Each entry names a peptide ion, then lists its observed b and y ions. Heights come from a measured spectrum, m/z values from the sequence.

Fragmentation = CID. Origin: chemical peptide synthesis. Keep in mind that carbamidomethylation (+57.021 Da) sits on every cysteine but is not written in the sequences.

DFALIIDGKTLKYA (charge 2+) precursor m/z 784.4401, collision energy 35
253.118 77 y2
263.103 162 b2
334.140 470 b3
381.213 96 y3
390.734 4 y7^2
447.224 493 b4
448.248 117 y8^2
487.271 7 b9^2
494.297 52 y4
504.790 17 y9^2
560.308 432 b5
561.332 211 y10^2
594.337 21 b11^2
595.345 107 y5
617.874 102 y11^2
653.392 120 y12^2
658.385 29 b12^2
673.392 233 b6
723.440 95 y6
726.927 252 y13^2
739.916 999 b13^2
780.461 3 y7
788.419 27 b7
845.440 39 b8
895.488 269 y8
973.535 72 b9
1008.572 573 y9
1074.583 118 b10
1121.656 288 y10
1187.667 360 b11
1234.741 26 y11
1305.778 13 y12
1315.762 141 b12
1478.825 2 b13

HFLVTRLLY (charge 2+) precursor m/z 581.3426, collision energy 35
182.081 16 y1
249.147 2 b4^2
285.135 585 b2
295.165 23 y2
333.203 1 y5^2
377.722 54 b6^2
398.219 82 b3
408.249 11 y3
434.264 172 b7^2
439.279 3 y7^2
490.806 657 b8^2
497.287 104 b4
512.813 11 y8^2
564.350 62 y4
598.335 9 b5
665.398 190 y5
754.436 21 b6
764.466 343 y6
867.520 46 b7
877.551 999 y7
980.604 50 b8
1024.619 281 y8

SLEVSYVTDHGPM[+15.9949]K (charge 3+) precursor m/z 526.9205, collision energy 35
201.123 60 b2
293.144 2 y5^2
294.148 1 y2
330.166 24 b3
350.658 1 y6^2
401.182 7 y7^2
429.234 14 b4
448.222 9 y4
450.716 10 y8^2
516.266 6 b5
566.269 1 b10^2
575.763 115 y10^2
585.281 3 y5
594.780 1 b11^2
625.298 196 y11^2
643.307 1 b12^2
679.330 1 b6
689.819 999 y12^2
700.308 1 y6
746.361 3 y13^2
778.398 1 b7
801.356 2 y7
879.446 1 b8
900.424 1 y8
994.473 1 b9
1063.488 1 y9
1150.520 1 y10

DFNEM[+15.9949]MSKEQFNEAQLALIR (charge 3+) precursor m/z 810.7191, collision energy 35
263.103 22 b2
288.203 116 y2
293.208 2 y5^2
357.237 38 y6^2
377.146 32 b3
401.287 466 y3
457.277 24 y8^2
472.324 455 y4
500.199 8 b8^2
506.188 102 b4
514.298 57 y9^2
585.408 415 y5
587.833 144 y10^2
628.750 105 b10^2
653.224 82 b5
702.284 294 b11^2
713.467 507 y6
716.383 148 y12^2
759.305 303 b12^2
780.431 209 y13^2
784.264 769 b6
784.504 769 y7
823.827 422 b13^2
823.947 422 y14^2
859.345 222 b14^2
871.296 97 b7
889.467 62 y15^2
913.547 228 y8
923.375 235 b15^2
962.985 293 y16^2
979.917 621 b16^2
999.391 125 b8
1015.435 999 b17^2
1027.506 389 y17^2
1027.589 389 y9
1071.977 311 b18^2
1084.527 159 y18^2
1128.434 614 b9
1128.519 614 b19^2
1174.658 99 y10
1256.492 132 b10
1302.716 13 y11
1403.561 55 b11
1431.759 5 y12
1517.604 5 b12
1646.646 4 b13
1646.886 4 y14
1717.683 7 b14

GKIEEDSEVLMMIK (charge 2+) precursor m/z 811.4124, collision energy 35
260.197 53 y2
299.208 37 b3
380.180 47 b7^2
391.237 115 y3
428.250 65 b4
432.240 38 y7^2
494.235 73 b9^2
522.278 136 y4
533.270 67 y9^2
557.293 102 b5
616.297 163 b11^2
635.362 114 y5
662.312 116 y11^2
672.320 213 b6
734.430 107 y6
738.360 160 b13^2
759.352 168 b7
782.902 999 y13^2
863.473 79 y7
888.395 46 b8
950.505 257 y8
987.463 140 b9
1065.532 245 y9
1100.547 121 b10
1194.574 181 y10
1231.588 186 b11
1323.617 294 y11
1362.628 123 b12
1436.701 164 y12
1475.712 166 b13
1564.796 4 y13

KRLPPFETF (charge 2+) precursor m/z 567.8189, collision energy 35
166.086 46 y1
248.174 1 b4^2
267.134 263 y2
285.203 96 b2
296.700 5 b5^2
370.234 86 b6^2
396.177 28 y3
398.287 176 b3
434.756 296 b7^2
485.279 999 b8^2
495.340 94 b4
503.771 9 y8^2
592.393 43 b5
640.298 68 y5
737.350 230 y6
739.461 208 b6
850.435 127 y7
868.504 503 b7
969.552 52 b8
1006.536 53 y8

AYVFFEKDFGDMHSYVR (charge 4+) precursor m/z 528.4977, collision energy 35
175.119 21 y1
219.129 24 y3^2
221.119 8 y5^3
235.108 999 b2
262.645 15 y4^2
274.187 14 y2
303.141 16 y7^3
322.148 22 y8^3
331.174 38 y5^2
334.176 275 b3
371.171 64 y9^3
396.695 811 y6^2
409.513 40 y10^3
437.251 41 y3
443.229 80 b7^2
452.212 78 y11^3
454.208 64 y7^2
481.245 86 b4
482.719 245 y8^2
495.226 124 y12^3
500.742 262 b8^2
524.283 56 y4
544.249 244 y13^3
556.253 277 y9^2
574.277 51 b9^2
613.767 286 y10^2
646.291 39 b16^3
660.301 224 b11^2
661.342 138 y5
677.814 94 y11^2
725.821 13 b12^2
742.335 43 y12^2
757.356 50 b6
792.382 6 y6
794.350 15 b13^2
815.870 85 y13^2
837.867 1 b14^2
885.451 21 b7
889.404 15 y14^2
907.409 5 y7
968.932 3 b16^2
1000.477 27 b8
1020.470 1 y16^2
1111.499 1 y9

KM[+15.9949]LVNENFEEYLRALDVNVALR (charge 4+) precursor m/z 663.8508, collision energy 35
195.114 1 b3^2
276.138 7 b2
286.679 31 y5^2
288.203 71 y2
301.670 5 b5^2
336.214 37 y6^2
359.240 463 y3
366.191 25 b6^2
376.228 3 y10^3
389.222 21 b3
393.727 25 y7^2
423.213 71 b7^2
450.269 17 y8^2
458.309 224 y4
468.277 17 y12^3
488.290 153 b4
496.747 178 b8^2
554.305 57 y14^3
561.268 278 b9^2
561.612 278 b13^3
563.838 108 y10^2
572.352 468 y5
585.291 370 b14^3
602.333 57 b5
603.328 190 y15^3
620.380 222 y11^2
622.985 165 b15^3
625.790 192 b10^2
641.343 38 y16^3
671.420 88 y6
684.357 29 y17^3
694.351 124 b17^3
701.912 452 y12^2
707.321 101 b11^2
722.371 44 y18^3
731.376 67 b6
732.365 182 b18^3
755.394 39 y19^3
763.863 47 b12^2
765.388 564 b19^3
766.433 999 y13^2
786.447 439 y7
789.067 207 b20^3
793.089 6 y20^3
826.761 45 b21^3
830.954 762 y14^2
841.914 162 b13^2
842.100 162 y21^3
845.419 126 b7
877.433 767 b14^2
899.531 20 y8
904.489 220 y15^2
933.975 395 b15^2
961.510 55 y16^2
970.568 17 y9
991.488 773 b16^2
992.487 401 b8
1041.022 192 b17^2
1098.044 288 b18^2
1121.530 13 b9
1126.669 2 y10
1147.578 4 b19^2
1183.096 18 b20^2
1189.129 1 y20^2
1239.639 1 b21^2
1239.753 1 y11
1250.572 8 b10
1413.635 1 b11

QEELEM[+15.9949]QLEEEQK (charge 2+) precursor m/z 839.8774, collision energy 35
258.108 98 b2
275.171 103 y2
387.151 143 b3
388.195 16 y6^2
404.214 253 y3
452.225 5 y7^2
500.235 97 b4
525.742 28 y8^2
533.257 850 y4
590.264 39 y9^2
629.278 183 b5
646.806 317 y10^2
662.299 964 y5
711.327 182 y11^2
775.383 659 y6
776.313 242 b6
903.442 486 y7
904.372 200 b7
1017.456 219 b8
1050.477 999 y8
1146.498 340 b9
1179.520 766 y9
1275.541 229 b10
1292.604 298 y10
1404.583 141 b11
1421.646 267 y11
1532.642 155 b12
1550.689 13 y12